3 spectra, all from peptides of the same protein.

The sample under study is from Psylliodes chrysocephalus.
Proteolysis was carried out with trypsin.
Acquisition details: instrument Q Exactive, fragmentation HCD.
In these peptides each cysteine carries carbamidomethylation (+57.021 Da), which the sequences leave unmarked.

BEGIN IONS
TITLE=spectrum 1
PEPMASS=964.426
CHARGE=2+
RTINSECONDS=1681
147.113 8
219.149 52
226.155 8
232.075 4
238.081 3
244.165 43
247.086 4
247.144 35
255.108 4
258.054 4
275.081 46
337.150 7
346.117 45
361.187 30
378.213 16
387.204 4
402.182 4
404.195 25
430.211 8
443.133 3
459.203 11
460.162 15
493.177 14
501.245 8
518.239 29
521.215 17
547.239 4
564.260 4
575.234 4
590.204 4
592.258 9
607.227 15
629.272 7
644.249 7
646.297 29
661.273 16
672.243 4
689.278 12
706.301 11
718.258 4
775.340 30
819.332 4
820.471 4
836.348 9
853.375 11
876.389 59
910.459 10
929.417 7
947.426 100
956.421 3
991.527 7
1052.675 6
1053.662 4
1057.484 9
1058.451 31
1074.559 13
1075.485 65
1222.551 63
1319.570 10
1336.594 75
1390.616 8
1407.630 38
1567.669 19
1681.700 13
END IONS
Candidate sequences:
1) FVNCANFQATEQNCPK 99%
Interpreted peaks:
y1: 147.113
a2: 219.149
y2-18: 226.155
internal CA: 232.075
y2: 244.165
internal NC-28: 247.086
b2: 247.144
internal NC: 275.081
internal NCA: 346.117
b3: 361.187
y3: 404.195
internal NCAN: 460.162
y4: 518.239
b4: 521.215
a5: 564.260
b5-17: 575.234
b5: 592.258
y5-17: 629.272
y5: 646.297
b6: 706.301
y6: 775.340
y7: 876.389
y8-18: 929.417
y8: 947.426
y9-17: 1058.451
y9: 1075.485
y10: 1222.551
y11-17: 1319.570
y11: 1336.594
y12-17: 1390.616
y12: 1407.630
y13: 1567.669
y14: 1681.700

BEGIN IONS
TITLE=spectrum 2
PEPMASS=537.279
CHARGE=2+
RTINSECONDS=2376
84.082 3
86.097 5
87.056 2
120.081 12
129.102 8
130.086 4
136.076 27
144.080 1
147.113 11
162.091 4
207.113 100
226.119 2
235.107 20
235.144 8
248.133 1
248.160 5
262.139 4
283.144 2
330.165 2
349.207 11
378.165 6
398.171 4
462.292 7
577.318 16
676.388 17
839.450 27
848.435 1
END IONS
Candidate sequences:
1) SFYVDITTK 99%
Interpreted peaks:
imm K-17: 84.082
imm L/I: 86.097
imm F: 120.081
y1-18: 129.102
y1-17: 130.086
imm Y: 136.076
y1: 147.113
a2: 207.113
b2: 235.107
y2: 248.160
internal DIT: 330.165
y3: 349.207
internal YVD: 378.165
b3: 398.171
y4: 462.292
y5: 577.318
y6: 676.388
y7: 839.450

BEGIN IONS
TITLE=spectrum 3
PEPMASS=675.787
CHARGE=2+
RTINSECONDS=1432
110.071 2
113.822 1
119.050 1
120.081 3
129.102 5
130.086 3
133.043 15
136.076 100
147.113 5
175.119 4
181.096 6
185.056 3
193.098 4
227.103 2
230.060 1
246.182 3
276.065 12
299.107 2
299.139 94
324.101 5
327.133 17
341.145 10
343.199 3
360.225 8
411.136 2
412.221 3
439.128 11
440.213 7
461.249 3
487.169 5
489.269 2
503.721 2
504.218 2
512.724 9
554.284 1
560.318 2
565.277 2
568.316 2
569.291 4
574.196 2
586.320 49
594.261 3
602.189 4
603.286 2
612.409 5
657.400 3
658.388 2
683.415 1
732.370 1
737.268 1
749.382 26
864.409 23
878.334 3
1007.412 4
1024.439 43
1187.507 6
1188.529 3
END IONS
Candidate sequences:
1) YYCDYPENVK 99%
Interpreted peaks:
y1-18: 129.102
y1-17: 130.086
imm C(cam): 133.043
imm Y: 136.076
y1: 147.113
internal PE: 227.103
y2: 246.182
internal CD: 276.065
a2: 299.139
internal YC: 324.101
b2: 327.133
internal PEN: 341.145
y3-17: 343.199
y3: 360.225
internal YCD: 439.128
internal PENV: 440.213
b3: 487.169
y4: 489.269
y8-18(2+): 503.721
y8-18(2+) M+1: 504.218
y8(2+): 512.724
y5-18: 568.316
y5-17: 569.291
a4: 574.196
y5: 586.320
y9(2+): 594.261
b4: 602.189
y6: 749.382
y7: 864.409
y8-17: 1007.412
y8: 1024.439
y9: 1187.507

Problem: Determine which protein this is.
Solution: Chitin-binding type-2 domain-containing protein (PSYICH_LOCUS13953, A0A9P0GF50).

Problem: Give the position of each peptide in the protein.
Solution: FVNCANFQATEQNCPK (47-62), YYCDYPENVK (137-146), SFYVDITTK (320-328).

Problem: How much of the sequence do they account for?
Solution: 35 out of 340 residues (10%).